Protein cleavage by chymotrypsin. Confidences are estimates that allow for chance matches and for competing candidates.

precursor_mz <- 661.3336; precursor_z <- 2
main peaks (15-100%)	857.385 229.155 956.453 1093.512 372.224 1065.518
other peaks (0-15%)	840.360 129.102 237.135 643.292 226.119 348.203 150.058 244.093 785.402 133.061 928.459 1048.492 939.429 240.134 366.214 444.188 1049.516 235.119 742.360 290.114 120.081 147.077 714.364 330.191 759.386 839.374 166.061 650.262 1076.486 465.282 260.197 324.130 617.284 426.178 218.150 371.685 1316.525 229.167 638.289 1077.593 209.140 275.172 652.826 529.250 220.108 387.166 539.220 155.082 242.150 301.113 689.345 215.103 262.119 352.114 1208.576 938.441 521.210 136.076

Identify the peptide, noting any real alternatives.
RNSNGNVDVHPL
Confidence: high

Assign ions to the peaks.
VH-CO internal	209.140
VD internal	215.103
y2	229.155
HP internal	235.119
VH internal	237.135
a3	330.191
y3-H2O	348.203
y3	366.214
b7++	371.685
y4	465.282
b5	529.250
b6	643.292
prec-NH3++	652.826
a7	714.364
b7	742.360
b8-H2O	839.374
b8-NH3	840.360
b8	857.385
a9	928.459
b9-H2O	938.441
b9-NH3	939.429
b9	956.453
a10	1065.518
b10-NH3	1076.486
b10	1093.512

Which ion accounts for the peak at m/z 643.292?
At m/z 643.292: b6, corresponding to the first 6 residues (RNSNGN), charge 1+.